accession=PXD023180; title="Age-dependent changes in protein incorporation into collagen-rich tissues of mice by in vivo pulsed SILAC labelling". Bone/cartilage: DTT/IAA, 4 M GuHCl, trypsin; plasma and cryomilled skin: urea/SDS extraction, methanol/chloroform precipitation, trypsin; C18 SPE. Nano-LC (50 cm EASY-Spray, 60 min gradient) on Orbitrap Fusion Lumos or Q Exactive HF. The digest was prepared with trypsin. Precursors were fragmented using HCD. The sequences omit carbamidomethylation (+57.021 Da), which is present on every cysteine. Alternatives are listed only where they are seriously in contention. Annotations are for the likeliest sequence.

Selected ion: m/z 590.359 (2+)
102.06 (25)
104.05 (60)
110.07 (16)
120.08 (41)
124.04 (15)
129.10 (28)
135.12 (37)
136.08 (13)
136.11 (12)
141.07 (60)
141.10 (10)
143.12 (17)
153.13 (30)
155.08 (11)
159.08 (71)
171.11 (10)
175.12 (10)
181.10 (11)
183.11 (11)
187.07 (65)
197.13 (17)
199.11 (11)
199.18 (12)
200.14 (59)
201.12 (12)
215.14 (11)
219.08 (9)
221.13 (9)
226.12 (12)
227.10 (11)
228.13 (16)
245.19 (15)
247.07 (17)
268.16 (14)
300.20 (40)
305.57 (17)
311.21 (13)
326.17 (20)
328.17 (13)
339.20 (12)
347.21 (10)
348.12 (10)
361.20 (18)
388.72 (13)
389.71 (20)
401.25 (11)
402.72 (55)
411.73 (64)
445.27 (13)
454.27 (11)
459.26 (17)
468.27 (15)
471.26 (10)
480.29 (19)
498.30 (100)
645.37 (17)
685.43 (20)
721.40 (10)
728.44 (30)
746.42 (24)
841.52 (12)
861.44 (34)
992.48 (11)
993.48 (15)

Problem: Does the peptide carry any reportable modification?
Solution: Nope.

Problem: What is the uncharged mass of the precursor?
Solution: First m/z − 1.00728, then × 2: 1178.703 Da.

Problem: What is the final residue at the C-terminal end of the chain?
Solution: Residue: leucine or isoleucine (L/I).

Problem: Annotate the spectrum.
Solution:
245.19 y2
228.13 b2
471.26 b4
721.40 b6
361.20 b6++
411.73 b7++
468.27 b8++
339.20 b3-NH3
402.72 b7-H2O++
459.26 b8-H2O++
200.14 a2
110.07 imm(H)

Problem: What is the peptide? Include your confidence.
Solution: NLKDLHTLIL
Reliability: strong, 95%

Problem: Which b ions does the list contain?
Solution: b2, b4, b6, b7 and b8.

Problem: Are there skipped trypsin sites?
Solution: Missed cleavages: 1; C-terminal to K3.

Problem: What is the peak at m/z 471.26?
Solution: It is b4 at m/z 471.26: the first 4 residues (NLKD), charge 1+.

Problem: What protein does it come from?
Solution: Decorin (Dcn, P28654), residues 98 to 107.